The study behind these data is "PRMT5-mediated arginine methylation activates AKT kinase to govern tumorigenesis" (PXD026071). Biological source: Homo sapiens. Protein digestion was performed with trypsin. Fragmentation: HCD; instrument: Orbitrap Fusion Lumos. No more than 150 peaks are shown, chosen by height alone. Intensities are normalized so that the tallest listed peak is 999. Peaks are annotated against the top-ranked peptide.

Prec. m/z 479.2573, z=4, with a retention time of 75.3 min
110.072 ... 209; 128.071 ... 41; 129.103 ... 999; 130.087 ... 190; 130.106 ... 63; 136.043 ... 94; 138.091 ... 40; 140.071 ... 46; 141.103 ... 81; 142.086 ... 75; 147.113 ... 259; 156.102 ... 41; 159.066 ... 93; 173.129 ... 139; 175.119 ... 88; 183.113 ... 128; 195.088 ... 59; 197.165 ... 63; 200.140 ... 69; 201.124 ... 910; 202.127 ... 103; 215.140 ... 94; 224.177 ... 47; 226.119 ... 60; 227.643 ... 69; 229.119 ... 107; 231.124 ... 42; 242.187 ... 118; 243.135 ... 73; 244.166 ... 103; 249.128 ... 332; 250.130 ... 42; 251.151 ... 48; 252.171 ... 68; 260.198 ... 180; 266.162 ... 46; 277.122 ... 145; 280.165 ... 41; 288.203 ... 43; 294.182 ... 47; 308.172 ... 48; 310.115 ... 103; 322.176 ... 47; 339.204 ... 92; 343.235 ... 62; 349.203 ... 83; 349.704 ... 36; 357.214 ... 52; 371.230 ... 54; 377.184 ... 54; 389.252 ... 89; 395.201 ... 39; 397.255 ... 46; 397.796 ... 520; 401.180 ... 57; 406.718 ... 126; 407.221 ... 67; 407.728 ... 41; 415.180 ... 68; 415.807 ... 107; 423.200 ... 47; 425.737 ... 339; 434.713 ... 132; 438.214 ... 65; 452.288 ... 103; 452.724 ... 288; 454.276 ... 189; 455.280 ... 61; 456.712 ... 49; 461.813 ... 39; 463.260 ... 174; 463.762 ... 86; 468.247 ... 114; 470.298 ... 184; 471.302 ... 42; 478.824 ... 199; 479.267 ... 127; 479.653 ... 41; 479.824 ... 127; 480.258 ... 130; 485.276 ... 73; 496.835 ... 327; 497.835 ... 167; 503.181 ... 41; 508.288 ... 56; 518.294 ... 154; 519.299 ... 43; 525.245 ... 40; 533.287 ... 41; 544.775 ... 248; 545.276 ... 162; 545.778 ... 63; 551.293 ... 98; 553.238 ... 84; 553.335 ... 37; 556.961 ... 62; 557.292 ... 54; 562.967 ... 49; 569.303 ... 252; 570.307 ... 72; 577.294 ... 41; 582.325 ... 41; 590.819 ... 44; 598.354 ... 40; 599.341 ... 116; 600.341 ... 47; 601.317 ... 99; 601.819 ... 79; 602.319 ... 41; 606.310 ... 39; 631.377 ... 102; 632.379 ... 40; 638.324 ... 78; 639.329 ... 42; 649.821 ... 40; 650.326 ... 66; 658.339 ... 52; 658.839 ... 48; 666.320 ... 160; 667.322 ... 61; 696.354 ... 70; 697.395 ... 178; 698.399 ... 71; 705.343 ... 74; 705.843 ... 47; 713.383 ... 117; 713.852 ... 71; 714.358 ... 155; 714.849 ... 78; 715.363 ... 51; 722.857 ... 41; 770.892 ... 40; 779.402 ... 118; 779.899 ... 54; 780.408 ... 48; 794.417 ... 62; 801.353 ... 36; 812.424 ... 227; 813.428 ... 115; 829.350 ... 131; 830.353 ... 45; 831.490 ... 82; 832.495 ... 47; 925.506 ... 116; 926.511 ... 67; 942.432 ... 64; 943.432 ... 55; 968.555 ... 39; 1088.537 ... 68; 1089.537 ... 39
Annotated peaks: 147.113 y1, 260.198 y2, 397.255 y3, 454.276 y4, 227.643 y4(2+), 569.303 y5, 697.395 y6, 349.203 y6(2+), 812.424 y7, 406.718 y7(2+), 925.506 y8, 463.260 y8(2+), 1088.537 y9, 544.775 y9(2+), 601.317 y10(2+), 658.339 y11(2+), 722.857 y12(2+), 779.402 y13(2+), 229.119 b2, 357.214 b3, 470.298 b4, 599.341 b5, 713.383 b6, 129.103 y1-H2O, 130.087 y1-NH3, 242.187 y2-H2O, 551.293 y5-H2O, 794.417 y7-H2O, 649.821 y11-NH3(2+), 713.852 y12-H2O(2+), 770.892 y13-NH3(2+), 339.204 b3-H2O, 452.288 b4-H2O, 696.354 b6-NH3, 201.124 a2, 195.088 int. GH, 215.140 int. LE-CO, 243.135 int. LE, 249.128 int. LM[Dioxidation]-CO, 251.151 int. HI, 277.122 int. LM[Dioxidation], 308.172 int. GHI, 310.115 int. DGH, 371.230 int. KLE, 423.200 int. DGHI, 485.276 int. KLEN, 110.072 imm H, 130.106 y1-H2O+i, 202.127 a2+i, 250.130 int. LM[Dioxidation]-CO+i, 349.704 y6(2+)+i, 407.221 y7(2+)+i, 455.280 y4+i, 463.762 y8(2+)+i, 471.302 b4+i, 545.276 y9(2+)+i, 545.778 y9(2+)+2i, 570.307 y5+i, 600.341 b5+i, 601.819 y10(2+)+i, 602.319 y10(2+)+2i, 658.839 y11(2+)+i, 698.399 y6+i, 779.899 y13(2+)+i, 780.408 y13(2+)+2i, 813.428 y7+i, 926.511 y8+i, 1089.537 y9+i
Assignment: DIKLENLM[Dioxidation]LDKDGHIK (0.45); DLKLENLM[Dioxidation]LDKDGHIK (0.45)
Neutral mass: 1913.000 Da